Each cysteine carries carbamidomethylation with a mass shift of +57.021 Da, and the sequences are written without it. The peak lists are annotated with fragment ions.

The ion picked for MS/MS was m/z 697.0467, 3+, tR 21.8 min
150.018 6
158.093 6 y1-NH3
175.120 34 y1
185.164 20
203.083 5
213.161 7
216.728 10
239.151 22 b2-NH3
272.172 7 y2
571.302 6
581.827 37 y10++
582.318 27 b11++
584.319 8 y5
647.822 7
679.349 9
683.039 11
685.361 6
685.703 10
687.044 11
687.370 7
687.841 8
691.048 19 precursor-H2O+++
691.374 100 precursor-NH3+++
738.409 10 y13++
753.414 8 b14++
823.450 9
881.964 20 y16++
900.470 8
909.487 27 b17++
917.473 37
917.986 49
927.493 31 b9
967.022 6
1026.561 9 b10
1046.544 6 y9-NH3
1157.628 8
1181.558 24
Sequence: VRASAELAEVHSVRQPSPR - confident
Modifications: none | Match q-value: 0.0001 | Protein match: UTP--glucose-1-phosphate uridylyltransferase (galU, Q0RC10) | Protein positions: 89-107 | Species: Frankia alni

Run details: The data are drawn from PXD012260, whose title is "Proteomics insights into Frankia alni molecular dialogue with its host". This sample is of Frankia alni ACN14a origin. Recorded for this sample: strain: ACN14a. The peptides result from digestion with trypsin. The instrument used was Q Exactive.